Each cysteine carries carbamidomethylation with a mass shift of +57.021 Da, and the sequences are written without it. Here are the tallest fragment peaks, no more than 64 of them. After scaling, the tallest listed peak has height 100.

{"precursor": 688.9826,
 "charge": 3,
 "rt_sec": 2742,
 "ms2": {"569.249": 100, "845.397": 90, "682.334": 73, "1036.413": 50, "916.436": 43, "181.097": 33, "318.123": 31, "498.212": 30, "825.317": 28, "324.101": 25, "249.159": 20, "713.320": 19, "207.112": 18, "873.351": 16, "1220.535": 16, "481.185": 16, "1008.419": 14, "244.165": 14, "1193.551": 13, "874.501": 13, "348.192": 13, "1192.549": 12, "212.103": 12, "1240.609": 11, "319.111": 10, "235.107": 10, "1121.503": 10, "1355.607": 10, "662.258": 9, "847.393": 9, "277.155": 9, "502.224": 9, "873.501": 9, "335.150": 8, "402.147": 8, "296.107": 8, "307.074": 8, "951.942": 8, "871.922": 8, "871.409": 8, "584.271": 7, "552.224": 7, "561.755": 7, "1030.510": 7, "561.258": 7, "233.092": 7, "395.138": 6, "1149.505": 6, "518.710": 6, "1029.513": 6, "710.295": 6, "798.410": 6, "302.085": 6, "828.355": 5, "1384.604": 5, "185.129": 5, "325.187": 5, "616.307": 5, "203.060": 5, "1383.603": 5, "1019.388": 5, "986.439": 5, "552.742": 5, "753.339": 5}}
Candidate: YCETRDPNLAYIAYCR - 99%
Elemental formula: C89H133N25O28S2 | Error: +3.2 ppm | Cleavages seen: 10 of 15 | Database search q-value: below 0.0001 | Protein: Clathrin heavy chain (LMXM_36_1630, E9AST4) | Position in protein: 924-939 | Taxon: Leishmania mexicana | Observed mass: 2063.926 Da
Peaks accounted for:
m/z 185.129: internal-LA
m/z 207.112: internal-AY-CO
m/z 212.103: internal-PN
m/z 235.107: internal-AY
m/z 249.159: internal-YI-CO
m/z 277.155: internal-YI
m/z 296.107: a_2+
m/z 318.123: y_2-NH3+
m/z 324.101: b_2+
m/z 325.187: internal-PNL
m/z 335.150: y_2+
m/z 348.192: internal-LAY
m/z 395.138: internal-AYC
m/z 481.185: y_3-NH3+
m/z 498.212: y_3+
m/z 502.224: internal-ETRD
m/z 518.710: b_8++
m/z 552.224: y_4-NH3+
m/z 569.249: y_4+
m/z 682.334: y_5+
m/z 710.295: b_5+
m/z 825.317: b_6+
m/z 845.397: y_6+
m/z 871.409: y_14++
m/z 916.436: y_7+
m/z 1008.419: a_8+
m/z 1019.388: b_8-NH3+
m/z 1029.513: y_8+
m/z 1030.510: y_8+ M+1
m/z 1036.413: b_8+
m/z 1121.503: a_9+
m/z 1149.505: b_9+
m/z 1220.535: b_10+
m/z 1240.609: y_10+
m/z 1355.607: a_11+
m/z 1383.603: b_11+
m/z 1384.604: b_11+ M+1

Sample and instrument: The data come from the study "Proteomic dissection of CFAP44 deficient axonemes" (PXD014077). The biological source of the sample is Leishmania mexicana MHOM/GT/2001/U1103. Experimental condition: strain: MHOM/GT/2001/U1103 Cas9 T7; material: flagellar skeletons (axonemes) of promastigotes; genotype: parental (Cas9 T7); extract: detergent- and salt-insoluble flagellar skeleton fraction. Proteolysis was carried out with trypsin. The instrument in this experiment was Q Exactive; ions were fragmented by HCD.